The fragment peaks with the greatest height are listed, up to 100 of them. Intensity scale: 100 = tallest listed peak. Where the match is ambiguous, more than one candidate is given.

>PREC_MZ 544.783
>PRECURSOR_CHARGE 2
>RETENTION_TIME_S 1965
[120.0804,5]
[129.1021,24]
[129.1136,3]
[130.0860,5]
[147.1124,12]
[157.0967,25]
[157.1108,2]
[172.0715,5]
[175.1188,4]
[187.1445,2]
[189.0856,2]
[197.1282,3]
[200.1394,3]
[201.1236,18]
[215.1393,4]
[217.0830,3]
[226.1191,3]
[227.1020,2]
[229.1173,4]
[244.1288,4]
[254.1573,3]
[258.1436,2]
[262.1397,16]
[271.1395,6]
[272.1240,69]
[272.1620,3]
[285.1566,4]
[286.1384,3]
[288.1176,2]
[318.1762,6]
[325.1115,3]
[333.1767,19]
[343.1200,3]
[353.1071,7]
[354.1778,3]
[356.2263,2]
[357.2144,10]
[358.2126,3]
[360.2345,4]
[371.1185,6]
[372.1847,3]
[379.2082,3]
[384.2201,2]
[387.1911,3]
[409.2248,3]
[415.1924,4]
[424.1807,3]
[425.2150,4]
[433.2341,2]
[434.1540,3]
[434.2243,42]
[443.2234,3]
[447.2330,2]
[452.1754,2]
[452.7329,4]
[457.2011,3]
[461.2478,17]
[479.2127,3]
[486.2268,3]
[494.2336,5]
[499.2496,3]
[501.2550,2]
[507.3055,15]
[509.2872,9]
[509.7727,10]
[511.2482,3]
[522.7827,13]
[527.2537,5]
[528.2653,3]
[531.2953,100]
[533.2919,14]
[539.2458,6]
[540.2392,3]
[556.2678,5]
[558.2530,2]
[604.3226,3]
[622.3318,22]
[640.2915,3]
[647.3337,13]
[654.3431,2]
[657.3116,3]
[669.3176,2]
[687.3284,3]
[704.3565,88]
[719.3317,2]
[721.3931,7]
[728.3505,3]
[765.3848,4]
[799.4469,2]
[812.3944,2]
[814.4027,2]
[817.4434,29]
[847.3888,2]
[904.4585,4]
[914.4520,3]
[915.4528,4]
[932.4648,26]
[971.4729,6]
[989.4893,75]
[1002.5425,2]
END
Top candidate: VGDLGNVTADK
ID confidence: 0.99
Bonds covered: 10 of 10 | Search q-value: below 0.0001 | Order taken from the database: none
Interpreted peaks: a2 = 129.1021, y1-NH3 = 130.0860, y1 = 147.1124, b2 = 157.0967, int(GN) = 172.0715, int(VT) = 201.1236, int(DL) = 229.1173, a3 = 244.1288, y5-H2O++ = 258.1436, y2 = 262.1397, int(GNV) = 271.1395, b3 = 272.1240, int(VTA) = 272.1620, int(LGN) = 285.1566, int(GDL) = 286.1384, int(TAD) = 288.1176, y3 = 333.1767, int(GNVT) = 372.1847, y8++ = 409.2248, y4 = 434.2243, y5 = 533.2919, b6-NH3 = 539.2458, b6 = 556.2678, y6 = 647.3337, y7-NH3 = 687.3284, y7 = 704.3565, y8 = 817.4434, y9-H2O = 914.4520, y9 = 932.4648, y10-H2O = 971.4729, y10 = 989.4893

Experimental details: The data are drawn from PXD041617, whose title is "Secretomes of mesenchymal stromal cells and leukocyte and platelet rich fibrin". Sample species: Homo sapiens. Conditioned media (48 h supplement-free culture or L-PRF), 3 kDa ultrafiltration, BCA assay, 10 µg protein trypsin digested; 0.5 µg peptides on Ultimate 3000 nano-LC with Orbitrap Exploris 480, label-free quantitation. Sample conditions: material: L-PRF conditioned medium; extract: conditioned medium, 3 kDa ultrafiltration. Digestion of the proteins employed trypsin. Ions fragmented via HCD.